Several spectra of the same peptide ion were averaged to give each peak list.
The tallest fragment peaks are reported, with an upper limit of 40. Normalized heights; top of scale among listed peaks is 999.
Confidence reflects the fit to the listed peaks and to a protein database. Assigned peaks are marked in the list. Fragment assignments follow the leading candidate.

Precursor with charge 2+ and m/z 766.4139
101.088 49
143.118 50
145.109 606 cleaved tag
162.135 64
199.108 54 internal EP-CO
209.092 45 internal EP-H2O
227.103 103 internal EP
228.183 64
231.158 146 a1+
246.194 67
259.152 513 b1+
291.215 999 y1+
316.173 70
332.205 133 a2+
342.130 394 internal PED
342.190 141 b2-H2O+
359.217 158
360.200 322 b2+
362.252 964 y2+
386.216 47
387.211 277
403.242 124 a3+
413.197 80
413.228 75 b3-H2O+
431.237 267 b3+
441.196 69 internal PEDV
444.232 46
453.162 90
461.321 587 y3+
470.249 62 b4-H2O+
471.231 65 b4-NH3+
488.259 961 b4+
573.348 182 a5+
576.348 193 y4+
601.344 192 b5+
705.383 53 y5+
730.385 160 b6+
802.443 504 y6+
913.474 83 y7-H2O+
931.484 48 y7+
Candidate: (itraq4)-NTAGIEPEDVAK(itraq4)
Reliability: 99%
Mods: an iTRAQ 4-plex tag on the N-terminus and an iTRAQ 4-plex tag on K12 | Formula: C60[13C]6H110N16[15N]2O23 | Matched intensity: 88% | Cleavages seen: 11 of 11 | Order not fixed by the main ion series: none

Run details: Species sampled: Arabidopsis thaliana. The spectra were recorded with HCD fragmentation.